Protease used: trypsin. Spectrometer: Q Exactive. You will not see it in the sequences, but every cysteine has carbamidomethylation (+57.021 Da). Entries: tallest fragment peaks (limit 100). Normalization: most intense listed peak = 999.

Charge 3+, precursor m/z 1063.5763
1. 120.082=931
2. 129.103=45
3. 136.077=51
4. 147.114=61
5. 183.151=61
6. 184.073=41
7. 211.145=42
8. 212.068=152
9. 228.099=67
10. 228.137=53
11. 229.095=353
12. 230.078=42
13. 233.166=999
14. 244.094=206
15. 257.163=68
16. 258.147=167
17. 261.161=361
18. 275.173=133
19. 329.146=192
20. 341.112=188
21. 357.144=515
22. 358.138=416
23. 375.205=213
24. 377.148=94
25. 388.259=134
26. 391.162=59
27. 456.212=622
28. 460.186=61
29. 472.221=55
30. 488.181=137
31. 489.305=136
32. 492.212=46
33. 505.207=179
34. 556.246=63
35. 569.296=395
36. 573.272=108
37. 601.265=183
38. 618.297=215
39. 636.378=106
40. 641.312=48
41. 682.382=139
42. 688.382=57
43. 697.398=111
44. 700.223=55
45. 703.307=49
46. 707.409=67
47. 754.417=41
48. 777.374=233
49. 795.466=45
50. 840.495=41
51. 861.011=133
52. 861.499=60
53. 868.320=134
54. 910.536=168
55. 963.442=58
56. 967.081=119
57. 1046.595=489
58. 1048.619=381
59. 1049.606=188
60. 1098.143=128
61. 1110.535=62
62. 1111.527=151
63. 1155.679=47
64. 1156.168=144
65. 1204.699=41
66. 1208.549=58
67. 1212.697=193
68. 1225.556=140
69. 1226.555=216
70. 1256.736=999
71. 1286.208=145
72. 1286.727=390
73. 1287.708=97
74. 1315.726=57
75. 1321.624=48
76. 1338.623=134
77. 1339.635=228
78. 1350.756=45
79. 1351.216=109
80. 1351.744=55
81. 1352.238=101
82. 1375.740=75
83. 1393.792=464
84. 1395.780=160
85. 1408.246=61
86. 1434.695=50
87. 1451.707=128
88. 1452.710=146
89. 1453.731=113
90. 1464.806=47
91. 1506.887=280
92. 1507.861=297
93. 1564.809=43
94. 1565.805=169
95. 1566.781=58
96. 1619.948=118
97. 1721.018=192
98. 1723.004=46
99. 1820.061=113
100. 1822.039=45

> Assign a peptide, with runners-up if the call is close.
FINNEFNDVYLVTILHPIPLEAFTLQK - 99%

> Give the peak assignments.
120.082 = F immonium, 129.103 = y1-H2O, 136.077 = Y immonium, 147.114 = y1, 183.151 = internal PI-CO, 211.145 = internal PI, 228.137 = internal IN, 229.095 = internal NN, 230.078 = internal ND, 233.166 = a2, 244.094 = internal NE, 257.163 = y2-H2O, 258.147 = y2-NH3, 261.161 = b2, 275.173 = y2, 329.146 = internal NDV, 358.138 = internal NNE, 375.205 = b3, 377.148 = internal FND, 388.259 = y3, 391.162 = internal NEF, 472.221 = b4-NH3, 489.305 = y4, 492.212 = internal NDVY, 505.207 = internal NNEF, 601.265 = b5-NH3, 618.297 = b5, 636.378 = y5, 688.382 = y12-H2O^2, 697.398 = y12^2, 707.409 = y6, 861.011 = y15^2, 910.536 = y16^2, 967.081 = y17^2, 1046.595 = y9, 1048.619 = y18^2, 1098.143 = y19^2, 1155.679 = y20^2, 1212.697 = y21^2, 1256.736 = y11, 1286.208 = y22^2, 1350.756 = y23^2, 1393.792 = y12, 1451.707 = b12-NH3, 1452.710 = b12-NH3 iso1, 1464.806 = y25^2, 1506.887 = y13, 1619.948 = y14, 1721.018 = y15, 1820.061 = y16

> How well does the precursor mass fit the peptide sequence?
Calculated m/z: 1063.5725; error: +3.5 ppm.